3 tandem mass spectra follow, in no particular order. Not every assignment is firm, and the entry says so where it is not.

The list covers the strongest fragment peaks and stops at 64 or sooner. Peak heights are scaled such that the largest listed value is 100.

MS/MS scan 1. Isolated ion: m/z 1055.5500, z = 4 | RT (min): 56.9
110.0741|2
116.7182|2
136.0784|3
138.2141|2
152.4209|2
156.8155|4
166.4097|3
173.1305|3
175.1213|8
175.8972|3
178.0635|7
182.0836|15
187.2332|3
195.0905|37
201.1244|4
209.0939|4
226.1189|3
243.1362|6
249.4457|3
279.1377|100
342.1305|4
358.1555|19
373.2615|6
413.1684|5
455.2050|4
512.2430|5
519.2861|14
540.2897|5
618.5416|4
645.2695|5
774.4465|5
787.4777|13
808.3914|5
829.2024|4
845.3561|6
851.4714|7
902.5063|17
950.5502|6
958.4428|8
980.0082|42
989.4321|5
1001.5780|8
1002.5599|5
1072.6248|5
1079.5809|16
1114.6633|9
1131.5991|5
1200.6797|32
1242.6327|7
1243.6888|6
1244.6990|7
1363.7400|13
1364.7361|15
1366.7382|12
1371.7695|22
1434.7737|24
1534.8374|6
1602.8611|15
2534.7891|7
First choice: [Carbamyl]-IQKLLQDFFNGKELNKSINPDEAVAYGAAVQAAILSGDK, tentative
Labelled peaks: y4-NH3++ 195.0905, y13 1200.6797, y15 1434.7737, y9 902.5063, y14 isotope 1364.7361, y5 519.2861, y14 1363.7400, y10 1001.5780, PDEAV internal 512.2430, y11 1072.6248, y8 774.4465, Y immonium 136.0784

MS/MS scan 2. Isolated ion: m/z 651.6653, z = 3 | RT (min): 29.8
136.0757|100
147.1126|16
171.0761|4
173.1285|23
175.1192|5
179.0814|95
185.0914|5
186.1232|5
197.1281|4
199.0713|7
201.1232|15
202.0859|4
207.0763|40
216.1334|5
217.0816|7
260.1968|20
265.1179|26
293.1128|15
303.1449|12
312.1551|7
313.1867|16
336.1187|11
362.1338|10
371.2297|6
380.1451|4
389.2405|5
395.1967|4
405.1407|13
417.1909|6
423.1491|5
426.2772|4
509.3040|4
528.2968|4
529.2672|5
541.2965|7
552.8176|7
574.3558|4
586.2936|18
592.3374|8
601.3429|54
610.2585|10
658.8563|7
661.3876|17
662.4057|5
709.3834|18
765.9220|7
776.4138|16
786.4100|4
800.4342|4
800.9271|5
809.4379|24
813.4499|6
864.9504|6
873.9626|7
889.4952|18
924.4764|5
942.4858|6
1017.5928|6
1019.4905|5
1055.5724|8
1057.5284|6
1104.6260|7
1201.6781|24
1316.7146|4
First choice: [Carbamyl]-YESLTDPSKLDSGKELK, confident
Labelled peaks: Y immonium 136.0757, a1 179.0814, y11++ 601.3429, b1 207.0763, y11 1201.6781, y15++ 809.4379, SL-CO internal 173.1285, y2 260.1968, y8 889.4952, y13++ 709.3834, y6 661.3876, PSK internal 313.1867, y1 147.1126, y7 776.4138, SL internal 201.1232, b3-H2O 405.1407, b2 336.1187, y11-H2O++ 592.3374, PSKLD internal 541.2965, y14++ 765.9220, y10 1104.6260, y16++ 873.9626, ES internal 217.0816, ES-H2O internal 199.0713, y10++ 552.8176, y12++ 658.8563, y3-H2O 371.2297, y9 1017.5928, y16-H2O++ 864.9504, y3 389.2405, SK internal 216.1334, y15-NH3++ 800.9271, GK internal 186.1232, PS internal 185.0914, b3 423.1491, y9++ 509.3040, y12 1316.7146, y15-H2O++ 800.4342, y5 574.3558

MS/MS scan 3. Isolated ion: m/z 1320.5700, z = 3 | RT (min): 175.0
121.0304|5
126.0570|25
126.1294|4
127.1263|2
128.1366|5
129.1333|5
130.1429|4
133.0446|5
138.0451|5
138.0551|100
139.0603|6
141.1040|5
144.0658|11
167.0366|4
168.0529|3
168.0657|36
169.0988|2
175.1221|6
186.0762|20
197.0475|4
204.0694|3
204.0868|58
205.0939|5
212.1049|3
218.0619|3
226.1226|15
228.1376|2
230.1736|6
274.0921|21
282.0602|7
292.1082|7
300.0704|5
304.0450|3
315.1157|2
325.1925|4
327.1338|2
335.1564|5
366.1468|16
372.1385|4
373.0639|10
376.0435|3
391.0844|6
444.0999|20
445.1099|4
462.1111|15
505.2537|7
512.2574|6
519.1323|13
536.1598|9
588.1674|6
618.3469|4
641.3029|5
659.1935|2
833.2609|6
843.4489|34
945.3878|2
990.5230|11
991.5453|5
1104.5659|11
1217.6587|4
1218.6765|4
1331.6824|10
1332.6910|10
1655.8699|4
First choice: [Acetyl]-C[Carbamidomethyl]C[Carbamidomethyl]SAGC[Carbamidomethyl]ATFC[Carbamidomethyl]SLPNDKEGSC[Carbamidomethyl]PQVNINFPQLGLC[Carbamidomethyl]R, fairly confident
Labelled peaks: y7 843.4489, y9 1104.5659, y8 990.5230, y11 isotope 1332.6910, y11 1331.6824, y4 505.2537, y1 175.1221, C(cam) immonium 133.0446, y14 1655.8699, y10 1217.6587, y5 618.3469

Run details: The sample under study is from Homo sapiens. Proteins were cut into peptides with trypsin. Which fragmentation method? HCD.